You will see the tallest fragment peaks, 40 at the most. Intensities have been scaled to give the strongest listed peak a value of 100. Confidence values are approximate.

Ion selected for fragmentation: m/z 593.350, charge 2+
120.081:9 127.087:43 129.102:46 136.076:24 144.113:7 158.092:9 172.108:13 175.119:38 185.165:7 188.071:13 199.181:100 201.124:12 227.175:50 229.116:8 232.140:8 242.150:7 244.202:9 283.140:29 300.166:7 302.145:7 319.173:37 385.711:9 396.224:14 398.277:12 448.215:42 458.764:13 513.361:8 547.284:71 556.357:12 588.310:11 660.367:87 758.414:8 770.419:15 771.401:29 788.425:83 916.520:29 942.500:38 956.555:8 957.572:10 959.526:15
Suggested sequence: LLK(carb)QLVESGR
Estimated confidence: 0.90
Modified residues: carbamylation on K3; Monoisotopic mass: 1184.6877 Da; Backbone bonds with an ion: 8 of 9; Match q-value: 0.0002; Source protein: 4,5-dihydroxyphthalate dehydrogenase (PTSG_02450, F2U286); Residues: 145-154; Organism: Salpingoeca rosetta; Residues whose order the peaks leave open: none
Peaks accounted for: a2 = 199.181, y6 = 660.367, y7 = 788.425, y5 = 547.284, b2 = 227.175, y4 = 448.215, y1 = 175.119, y8-17 = 942.500, y3 = 319.173, y7-17 = 771.401, y7-18 = 770.419, y8 = 959.526, b3 = 398.277, int(VE-28) = 201.124, y7-18^2 = 385.711, y1-17 = 158.092, int(VE) = 229.116, y2 = 232.140, y3-17 = 302.145, int(K(carb)Q) = 300.166, int(QL) = 242.150

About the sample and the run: The study examines the function and protein binding partners of the bacterial sulfonolipid IOR-1A, an inhibitor of rosette formation in the choanoflagellate Salpingoeca rosetta. Synthetic photoaffinity IOR probes were applied to live cells or lysates of S. rosetta and of the bacteria Algoriphagus machipongonensis and Echinicola pacifica. After UV crosslinking, probe-bound proteins were enriched and identified by chemical proteomics. Proteins were subjected to digestion with trypsin.